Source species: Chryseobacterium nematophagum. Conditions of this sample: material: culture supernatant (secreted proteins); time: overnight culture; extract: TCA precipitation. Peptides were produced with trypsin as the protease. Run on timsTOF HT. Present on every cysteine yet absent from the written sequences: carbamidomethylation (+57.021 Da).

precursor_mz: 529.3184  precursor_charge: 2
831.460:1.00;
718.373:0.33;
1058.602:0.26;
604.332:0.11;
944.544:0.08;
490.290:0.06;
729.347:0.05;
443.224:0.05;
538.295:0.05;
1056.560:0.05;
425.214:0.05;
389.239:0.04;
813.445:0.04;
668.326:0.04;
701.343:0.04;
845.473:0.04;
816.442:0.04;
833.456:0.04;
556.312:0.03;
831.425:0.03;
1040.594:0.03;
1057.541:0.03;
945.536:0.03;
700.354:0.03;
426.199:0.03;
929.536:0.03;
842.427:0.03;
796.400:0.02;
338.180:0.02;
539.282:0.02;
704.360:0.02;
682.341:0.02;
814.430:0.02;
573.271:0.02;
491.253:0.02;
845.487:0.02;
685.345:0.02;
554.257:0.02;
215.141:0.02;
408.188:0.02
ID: LILNNTLEK
Probability correct: 99%
Chemical formula: C47H84N12O15 | Monoisotopic mass: 1056.6179 Da | Precursor mass error: +4.1 ppm | Share of listed intensity explained: 61% | Protein: Uncharacterized protein (D1632_12735, A0A3M7L8Y0) | Location: 28-36 | Organism: Chryseobacterium nematophagum | Stretches of unproven order: L7-K9
Peaks accounted for: 389.24 = y3, 490.29 = y4, 604.33 = y5, 718.37 = y6, 831.46 = y7, 944.54 = y8, 701.34 = y6-NH3, 813.45 = y7-H2O, 814.43 = y7-NH3, 215.14 = int(TL), 443.22 = int(LNNT)